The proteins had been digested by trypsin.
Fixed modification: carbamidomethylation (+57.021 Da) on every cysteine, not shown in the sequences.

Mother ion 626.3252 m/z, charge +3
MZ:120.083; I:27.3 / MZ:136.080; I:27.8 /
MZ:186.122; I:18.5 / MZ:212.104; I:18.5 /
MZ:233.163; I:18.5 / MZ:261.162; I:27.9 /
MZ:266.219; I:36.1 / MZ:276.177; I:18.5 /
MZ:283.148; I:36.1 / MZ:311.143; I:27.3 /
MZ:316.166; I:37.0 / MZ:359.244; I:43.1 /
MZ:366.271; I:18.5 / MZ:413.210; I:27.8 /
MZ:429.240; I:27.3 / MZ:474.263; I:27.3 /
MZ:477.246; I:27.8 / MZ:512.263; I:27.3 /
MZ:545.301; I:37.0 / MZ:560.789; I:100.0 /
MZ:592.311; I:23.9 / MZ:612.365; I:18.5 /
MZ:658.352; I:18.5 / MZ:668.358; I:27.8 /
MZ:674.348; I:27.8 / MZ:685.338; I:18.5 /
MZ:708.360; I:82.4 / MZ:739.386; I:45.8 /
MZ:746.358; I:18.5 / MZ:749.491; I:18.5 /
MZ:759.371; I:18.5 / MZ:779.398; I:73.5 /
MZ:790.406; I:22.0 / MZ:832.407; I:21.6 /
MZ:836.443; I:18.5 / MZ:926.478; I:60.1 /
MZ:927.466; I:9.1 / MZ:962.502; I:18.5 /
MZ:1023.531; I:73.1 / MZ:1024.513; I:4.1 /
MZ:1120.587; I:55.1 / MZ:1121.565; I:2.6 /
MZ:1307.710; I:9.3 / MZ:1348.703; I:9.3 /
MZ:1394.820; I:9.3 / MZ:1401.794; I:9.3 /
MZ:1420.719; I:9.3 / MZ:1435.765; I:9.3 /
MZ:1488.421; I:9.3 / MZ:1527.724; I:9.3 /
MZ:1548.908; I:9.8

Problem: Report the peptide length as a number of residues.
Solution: It has 16 residues.

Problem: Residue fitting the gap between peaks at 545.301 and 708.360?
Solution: Difference 163.059, in line with tyrosine (Y) (residue mass 163.063).

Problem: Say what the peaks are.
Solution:
359.24 y3
474.26 y4
545.30 y5
708.36 y6
779.40 y7
926.48 y8
1023.53 y9
512.26 y9++
1120.59 y10
560.79 y10++
261.16 b2
1435.77 y13-H2O
739.39 b6-H2O
836.44 b7-H2O
233.16 a2
316.17 int PFA
120.08 F immonium

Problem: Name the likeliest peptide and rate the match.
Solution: IFYFSVPPFAYADIAR [0.99]

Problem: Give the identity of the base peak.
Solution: It is y10++ at m/z 560.789: the last 10 residues (PPFAYADIAR), charge 2+.

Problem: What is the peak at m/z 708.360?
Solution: m/z 708.360 is labelled y6, which refers to the last 6 residues (YADIAR), charge 1+.

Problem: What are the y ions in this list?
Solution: y3, y4, y5, y6, y7, y8, y9 and y10.